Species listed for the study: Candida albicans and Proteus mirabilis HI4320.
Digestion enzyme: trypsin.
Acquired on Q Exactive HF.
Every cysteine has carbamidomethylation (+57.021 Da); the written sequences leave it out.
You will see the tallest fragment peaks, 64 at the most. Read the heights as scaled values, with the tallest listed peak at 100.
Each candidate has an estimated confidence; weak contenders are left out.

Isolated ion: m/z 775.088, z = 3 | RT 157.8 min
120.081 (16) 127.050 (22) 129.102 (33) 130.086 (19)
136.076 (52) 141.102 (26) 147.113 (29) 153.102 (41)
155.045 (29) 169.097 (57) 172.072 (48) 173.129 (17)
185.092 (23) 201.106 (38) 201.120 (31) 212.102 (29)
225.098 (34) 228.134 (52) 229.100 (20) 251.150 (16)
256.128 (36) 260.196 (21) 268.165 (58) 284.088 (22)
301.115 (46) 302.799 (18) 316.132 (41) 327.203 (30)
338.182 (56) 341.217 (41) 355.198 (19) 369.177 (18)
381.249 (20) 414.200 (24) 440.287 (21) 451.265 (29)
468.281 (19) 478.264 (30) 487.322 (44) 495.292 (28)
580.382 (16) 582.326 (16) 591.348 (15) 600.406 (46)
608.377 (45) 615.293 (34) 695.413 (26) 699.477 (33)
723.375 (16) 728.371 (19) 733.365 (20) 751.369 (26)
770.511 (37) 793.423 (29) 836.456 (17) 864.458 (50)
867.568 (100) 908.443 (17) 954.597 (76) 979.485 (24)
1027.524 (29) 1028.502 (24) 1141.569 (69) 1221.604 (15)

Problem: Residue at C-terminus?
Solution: K (lysine).

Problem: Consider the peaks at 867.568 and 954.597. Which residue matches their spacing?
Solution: The two peaks differ by 87.029; this matches serine (S), residue mass 87.032.

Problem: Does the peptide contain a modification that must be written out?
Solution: Nope.

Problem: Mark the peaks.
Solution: 147.11 is y1 +K; 260.20 is y2 +I; 487.32 is y4 +NL; 600.41 is y5 +L; 699.48 is y6 +V; 770.51 is y7 +A; 867.57 is y8 +P; 954.60 is y9 +S; 172.07 is b2 +GN; 301.12 is b3 +E; 414.20 is b4 +L; 751.37 is b7 +ISH; 864.46 is b8 +L; 1027.52 is b9 +Y; 1141.57 is b10 +N; 129.10 is y1-H2O; 130.09 is y1-NH3; 155.05 is b2-NH3; 284.09 is b3-NH3; 733.37 is b7-H2O; 1221.60 is b11-NH3; 723.38 is a7; 836.46 is a8; 141.10 is int(PA-CO); 169.10 is int(PA); 185.09 is int(SP); 201.11 is int(PM-CO); 212.10 is int(NP); 225.10 is int(SH); 228.13 is int(LN); 229.10 is int(PM); 251.15 is int(HL); 256.13 is int(SPA); 268.17 is int(PAV); 316.13 is int(PMS); 327.20 is int(VLN); 338.18 is int(ISH); 341.22 is int(LNL); 355.20 is int(SPAV); 381.25 is int(PAVL); 440.29 is int(VLNL); 451.27 is int(LISH); 495.29 is int(PAVLN); 608.38 is int(PAVLNL); 136.08 is immonium Y

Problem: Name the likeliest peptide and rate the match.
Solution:
  GNELISHLYNPMSPAVLNLIK [near certain, 99%]

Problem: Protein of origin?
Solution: Phosphoenolpyruvate-protein phosphotransferase (ptsI, B4EZR7, Proteus mirabilis), residues 466 to 486.

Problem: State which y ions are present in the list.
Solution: y1, y2, y4, y5, y6, y7, y8 and y9.